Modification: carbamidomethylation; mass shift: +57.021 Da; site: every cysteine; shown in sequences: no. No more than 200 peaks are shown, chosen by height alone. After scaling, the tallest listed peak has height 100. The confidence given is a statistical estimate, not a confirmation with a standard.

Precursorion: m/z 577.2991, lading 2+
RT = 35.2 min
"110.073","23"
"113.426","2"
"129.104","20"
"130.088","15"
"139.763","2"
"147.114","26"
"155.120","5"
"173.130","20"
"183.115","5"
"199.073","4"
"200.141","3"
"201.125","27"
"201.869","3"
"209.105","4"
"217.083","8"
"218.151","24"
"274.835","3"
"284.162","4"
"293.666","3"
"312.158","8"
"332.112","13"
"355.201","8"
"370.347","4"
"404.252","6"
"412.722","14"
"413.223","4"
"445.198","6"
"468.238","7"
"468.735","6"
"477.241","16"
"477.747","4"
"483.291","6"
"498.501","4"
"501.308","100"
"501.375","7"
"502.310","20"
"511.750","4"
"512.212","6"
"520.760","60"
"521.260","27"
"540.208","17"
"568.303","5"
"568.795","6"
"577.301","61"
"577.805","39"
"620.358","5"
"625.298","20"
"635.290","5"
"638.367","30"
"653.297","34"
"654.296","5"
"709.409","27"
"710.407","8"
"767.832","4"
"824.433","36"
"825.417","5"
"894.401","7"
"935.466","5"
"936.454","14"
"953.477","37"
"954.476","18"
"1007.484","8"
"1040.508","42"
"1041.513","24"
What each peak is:
y1 147.114
y2 218.151
y4 404.252
y5 501.308
y6 638.367
y7 709.409
y7²⁺ 355.201
y8 824.433
y8²⁺ 412.722
y9 953.477
y9²⁺ 477.241
y10 1040.508
y10²⁺ 520.760
b2 201.125
b4 445.198
b6 653.297
b9 936.454
b10 1007.484
y1-H2O 129.104
y1-NH3 130.088
y2-H2O 200.141
y5-H2O 483.291
y6-H2O 620.358
y9-H2O 935.466
y9-H2O²⁺ 468.238
y10-H2O²⁺ 511.750
b2-H2O 183.115
b3-H2O 312.158
b6-H2O 635.290
a2 173.130
a6 625.298
parent-H2O²⁺ 568.303
parent-NH3²⁺ 568.795
parent²⁺ 577.301
int SE-H2O 199.073
int AH 209.105
int SE 217.083
int PSV 284.162
int SED 332.112
immonium H 110.073
y8²⁺ iso1 413.223
y9-H2O²⁺ iso1 468.735
y9²⁺ iso1 477.747
y5 iso1 502.310
y10²⁺ iso1 521.260
parent²⁺ iso1 577.805
b6 iso1 654.296
y7 iso1 710.407
y9 iso1 954.476
y10 iso1 1041.513
Proposed sequence: LSEDAHPSVAK, probability 99%
Matched intensity: 93%
Bond coverage: 9 of 10
Source protein: BAG family molecular chaperone regulator 5 (BAG5, Q9UL15)
Species: Homo sapiens
Precursor neutral mass: 1152.584 Da
Order not shown by the fragments: S8-V9

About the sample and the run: Sample: Homo sapiens. The data were collected using HCD fragmentation.